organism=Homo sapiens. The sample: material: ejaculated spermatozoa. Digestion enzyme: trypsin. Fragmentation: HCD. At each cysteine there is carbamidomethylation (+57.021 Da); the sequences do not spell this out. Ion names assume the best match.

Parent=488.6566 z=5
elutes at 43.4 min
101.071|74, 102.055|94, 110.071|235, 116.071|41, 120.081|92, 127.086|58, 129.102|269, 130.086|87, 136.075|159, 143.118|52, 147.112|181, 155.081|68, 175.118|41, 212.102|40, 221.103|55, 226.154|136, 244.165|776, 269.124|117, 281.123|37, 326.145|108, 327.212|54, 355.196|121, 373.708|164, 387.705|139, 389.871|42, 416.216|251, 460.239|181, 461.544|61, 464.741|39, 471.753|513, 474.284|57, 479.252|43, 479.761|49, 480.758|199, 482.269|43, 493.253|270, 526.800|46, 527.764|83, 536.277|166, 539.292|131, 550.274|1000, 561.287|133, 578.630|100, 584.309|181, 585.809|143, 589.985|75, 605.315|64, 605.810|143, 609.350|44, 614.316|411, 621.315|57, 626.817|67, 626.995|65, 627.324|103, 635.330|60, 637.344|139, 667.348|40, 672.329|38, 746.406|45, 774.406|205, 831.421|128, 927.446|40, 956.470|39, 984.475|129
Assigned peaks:
147.112: y1 +K
244.165: y2 +P
460.239: y4 +SE
561.287: y5 +T
585.809: y10(2+)
614.316: y11(2+) +G
327.212: b3 +GRL
474.284: b4 +F
637.344: b5 +Y
774.406: b6 +H
387.705: b6(2+)
831.421: b7 +G
416.216: b7(2+)
464.741: b8(2+) +P
493.253: b9(2+) +G
550.274: b10(2+) +N
635.330: b12(2+) +LG
584.309: b16(3+)
626.995: b17(3+) +Q
129.102: y1-H2O
130.086: y1-NH3
226.154: y2-H2O
355.196: y3-H2O
605.315: y11-H2O(2+)
605.810: y11-NH3(2+)
626.817: b12-NH3(2+)
609.350: a5
746.406: a6
127.086: int(GP-CO)
155.081: int(GP)
212.102: int(GPG)
269.124: int(PGN)
326.145: int(GPGN)
482.269: int(IRPD)
101.071: Imm-Q
102.055: Imm-E
110.071: Imm-H
120.081: Imm-F
136.075: Imm-Y
627.324: b17(3+) M+1
Best match: GRLFYHGPGNLGIRPDQTSEPK (very high)
Modifications: none
Formula: C108H167N33O32
Calculated mass: 2438.2455 Da
Bonds covered: 15 of 21
Residues the ladder does not order: G1-L3, I13-D16, S19-E20